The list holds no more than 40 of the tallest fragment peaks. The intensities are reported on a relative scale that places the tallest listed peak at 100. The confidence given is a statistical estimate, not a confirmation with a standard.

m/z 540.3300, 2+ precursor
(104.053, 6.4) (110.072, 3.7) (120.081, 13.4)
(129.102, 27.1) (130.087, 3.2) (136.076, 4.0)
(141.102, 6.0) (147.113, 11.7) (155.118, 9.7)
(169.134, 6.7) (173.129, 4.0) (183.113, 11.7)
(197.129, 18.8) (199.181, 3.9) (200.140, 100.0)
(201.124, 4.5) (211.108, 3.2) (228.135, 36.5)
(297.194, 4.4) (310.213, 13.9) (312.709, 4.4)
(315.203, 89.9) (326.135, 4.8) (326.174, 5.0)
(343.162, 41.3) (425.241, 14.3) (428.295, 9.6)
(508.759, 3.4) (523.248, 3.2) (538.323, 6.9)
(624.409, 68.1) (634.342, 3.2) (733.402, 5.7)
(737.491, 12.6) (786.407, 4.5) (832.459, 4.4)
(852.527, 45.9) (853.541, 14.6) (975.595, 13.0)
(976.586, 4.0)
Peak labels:
147.113 → y1 +K
315.203 → y3 +PA
624.409 → y6 +PVI
312.709 → y6²⁺
737.491 → y7 +I
852.527 → y8 +D
228.135 → b2 +NI
343.162 → b3 +D
129.102 → y1-H2O
130.087 → y1-NH3
201.124 → y2-NH3
297.194 → y3-H2O
211.108 → b2-NH3
326.135 → b3-NH3
200.140 → a2
169.134 → int PV-CO
197.129 → int PV
310.213 → int IPV
326.174 → int DIP
425.241 → int DIPV
Possible peptides:
#1 NIDIPVIPAK (confidence 0.99)
Chemical formula: C50H86N12O14; Theoretical neutral mass: 1078.6386 Da; Error: +6.3 ppm; Matched intensity: 79%; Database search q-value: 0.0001; From protein: Metallo-beta-lactamase domain-containing protein (MMP1343, Q6LXK7); Position in protein: 238-247; Species: Methanococcus maripaludis

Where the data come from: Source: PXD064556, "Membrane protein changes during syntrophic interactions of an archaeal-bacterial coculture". Species in the dataset: Nitratidesulfovibrio vulgaris str. Hildenborough and Methanococcus maripaludis S2. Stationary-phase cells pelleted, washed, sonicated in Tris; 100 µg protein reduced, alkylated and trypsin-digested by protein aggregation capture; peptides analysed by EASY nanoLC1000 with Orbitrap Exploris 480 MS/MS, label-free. Sample details: treatment: monoculture; material: whole cells; medium: CCMA medium, anaerobic, 37 °C; time: stationary phase. The proteins were cleaved with trypsin. The measurements used Orbitrap Exploris 480 as the mass spectrometer and HCD for fragmentation.